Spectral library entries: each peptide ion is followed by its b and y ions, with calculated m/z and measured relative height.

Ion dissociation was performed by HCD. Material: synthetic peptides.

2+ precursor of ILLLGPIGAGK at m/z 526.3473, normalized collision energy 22
147.113/1 [y1];
204.134/3 [y2];
227.175/100 [b2];
275.171/1 [y3];
300.179/1 [y7^2];
332.193/4 [y4];
340.259/63 [b3];
356.721/1 [y8^2];
413.263/29 [y9^2];
445.277/1 [y5];
453.344/19 [b4];
469.805/6 [y10^2];
510.365/6 [b5];
542.330/18 [y6];
599.351/85 [y7];
607.418/1 [b6];
712.435/50 [y8];
720.502/1 [b7];
777.523/1 [b8];
825.519/75 [y9];
848.560/1 [b9];
905.582/1 [b10];
938.603/6 [y10]

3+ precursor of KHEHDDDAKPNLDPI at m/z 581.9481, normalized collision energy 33
132.102/1 [y1];
229.155/100 [y2];
266.161/5 [b2];
266.635/1 [b4^2];
324.148/2 [b5^2];
344.182/3 [y3];
381.662/2 [b6^2];
395.204/3 [b3];
439.175/2 [b7^2];
474.694/2 [b8^2];
532.263/3 [b4];
538.741/2 [b9^2];
587.268/2 [b10^2];
644.289/2 [b11^2];
647.290/2 [b5];
668.361/1 [y6];
700.831/5 [b12^2];
758.345/15 [b13^2];
762.317/2 [b6];
796.456/1 [y7];
806.871/1 [b14^2];
808.371/1 [y14^2];
867.493/1 [y8];
877.344/4 [b7];
948.381/6 [b8];
1076.476/6 [b9]

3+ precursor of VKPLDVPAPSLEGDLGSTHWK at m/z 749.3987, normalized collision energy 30
147.113/36 [y1];
228.171/46 [b2];
333.192/21 [y2];
375.231/20 [b7^2];
414.722/13 [y7^2];
470.251/15 [y3];
500.746/9 [y9^2];
502.792/6 [b10^2];
553.334/12 [b5];
565.267/7 [y10^2];
571.299/10 [y4];
621.809/10 [y11^2];
623.856/5 [b12^2];
652.403/16 [b6];
658.331/22 [y5];
709.880/8 [b14^2];
713.852/73 [y13^2];
715.352/71 [y6];
797.897/100 [y15^2];
820.493/37 [b8];
828.436/32 [y7];
847.431/15 [y16^2];
904.944/10 [y17^2];
943.463/23 [y8];
961.486/10 [y18^2];
1000.485/71 [y9];
1010.013/63 [y19^2];
1129.527/43 [y10];
1242.611/7 [y11];
1329.643/13 [y12];
1426.696/28 [y13];
1594.786/43 [y15]

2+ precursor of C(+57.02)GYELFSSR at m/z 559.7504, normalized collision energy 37
175.119/33 [y1];
218.059/87 [b2];
262.151/12 [y2];
349.183/39 [y3];
381.123/58 [b3];
496.251/84 [y4];
510.165/7 [b4];
609.336/100 [y5];
738.378/90 [y6];
901.441/48 [y7];
958.463/44 [y8]

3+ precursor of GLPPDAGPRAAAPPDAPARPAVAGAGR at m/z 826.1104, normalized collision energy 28
175.119/3 [y1];
268.166/1 [b3];
466.751/1 [b10^2];
511.796/1 [y11^2];
547.315/100 [y12^2];
551.282/1 [b6];
698.394/5 [y8];
701.881/1 [y15^2];
808.437/1 [y18^2];
889.968/2 [b19^2];
1074.569/1 [b12];
1151.606/2 [b26^2];
1383.702/28 [b15]